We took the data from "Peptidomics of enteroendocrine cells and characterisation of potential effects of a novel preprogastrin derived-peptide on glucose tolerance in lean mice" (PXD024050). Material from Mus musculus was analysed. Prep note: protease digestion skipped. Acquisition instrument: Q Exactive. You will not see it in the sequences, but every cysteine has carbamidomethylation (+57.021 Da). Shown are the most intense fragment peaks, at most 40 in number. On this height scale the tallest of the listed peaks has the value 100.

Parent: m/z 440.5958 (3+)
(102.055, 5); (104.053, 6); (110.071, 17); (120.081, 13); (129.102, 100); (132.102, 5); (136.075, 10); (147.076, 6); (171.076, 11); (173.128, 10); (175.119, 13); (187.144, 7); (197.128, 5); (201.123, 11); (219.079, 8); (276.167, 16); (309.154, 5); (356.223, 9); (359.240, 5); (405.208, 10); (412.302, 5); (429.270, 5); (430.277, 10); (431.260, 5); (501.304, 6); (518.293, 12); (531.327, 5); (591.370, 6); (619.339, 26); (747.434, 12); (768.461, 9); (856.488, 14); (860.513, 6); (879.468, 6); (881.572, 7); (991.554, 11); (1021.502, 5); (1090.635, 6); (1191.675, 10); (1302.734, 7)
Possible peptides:
1) KTVMIKTIETR | 99%
Theoretical neutral mass: 1318.7643 Da; Error: +1.0 ppm; Explained intensity: 30%; Bonds covered: 10 of 10; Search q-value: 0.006; Measured neutral mass: 1318.766 Da; Residues whose order the peaks leave open: none
Peak assignments:
- 102.055: E immonium
- 104.053: M immonium
- 175.119: y1
- 276.167: y2
- 405.208: y3
- 518.293: y4
- 619.339: y5
- 747.434: y6
- 860.513: y7
- 991.554: y8
- 1090.635: y9
- 1191.675: y10